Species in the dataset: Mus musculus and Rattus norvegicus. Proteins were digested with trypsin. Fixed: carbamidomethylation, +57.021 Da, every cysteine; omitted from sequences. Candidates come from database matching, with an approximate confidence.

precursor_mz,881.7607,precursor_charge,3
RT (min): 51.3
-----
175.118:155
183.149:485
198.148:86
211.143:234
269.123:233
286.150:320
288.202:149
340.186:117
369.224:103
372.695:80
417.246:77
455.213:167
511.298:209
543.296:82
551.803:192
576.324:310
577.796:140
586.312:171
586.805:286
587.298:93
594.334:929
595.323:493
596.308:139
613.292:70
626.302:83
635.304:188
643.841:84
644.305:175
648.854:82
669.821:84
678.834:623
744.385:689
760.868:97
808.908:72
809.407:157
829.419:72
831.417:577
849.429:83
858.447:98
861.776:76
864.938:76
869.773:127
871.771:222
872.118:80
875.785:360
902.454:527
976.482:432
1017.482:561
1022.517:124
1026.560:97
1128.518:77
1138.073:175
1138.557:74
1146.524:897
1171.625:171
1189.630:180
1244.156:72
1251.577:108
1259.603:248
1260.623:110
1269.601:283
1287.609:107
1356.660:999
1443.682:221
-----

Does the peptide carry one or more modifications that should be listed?
Yes, specifically phosphorylation on T5.

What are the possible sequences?
1. ERPKT(ph)PPSNLSPIEDASPTEELR (90%)
2. ERPKTPPS(ph)NLSPIEDASPTEELR (10%)

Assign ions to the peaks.
y1 = 175.118, internal PI-CO = 183.149, internal PI = 211.143, b2-NH3 = 269.123, b2 = 286.150, y2 = 288.202, internal PIE = 340.186, y6^2 = 372.695, y3 = 417.246, internal PIED = 455.213, b4 = 511.298, b10-H3PO4^2 = 551.803, b5-H3PO4 = 594.334, b11-H3PO4^2 = 595.323, internal PPSNLS = 596.308, b11-H2O^2 = 635.304, b12-H3PO4^2 = 643.841, b11^2 = 644.305, y12-H2O^2 = 669.821, y12^2 = 678.834, y6 = 744.385, y7 = 831.417, y8 = 902.454, y18^2 = 976.482, y9 = 1017.482, y10-H2O = 1128.518, y10 = 1146.524, b11-H3PO4 = 1189.630, y11 = 1259.603, y11+i = 1260.623, b11-H2O = 1269.601, b11 = 1287.609, y12 = 1356.660, y13 = 1443.682

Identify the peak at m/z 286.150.
m/z 286.150 is assigned as b2, that is, the first 2 residues (ER), charge 1+.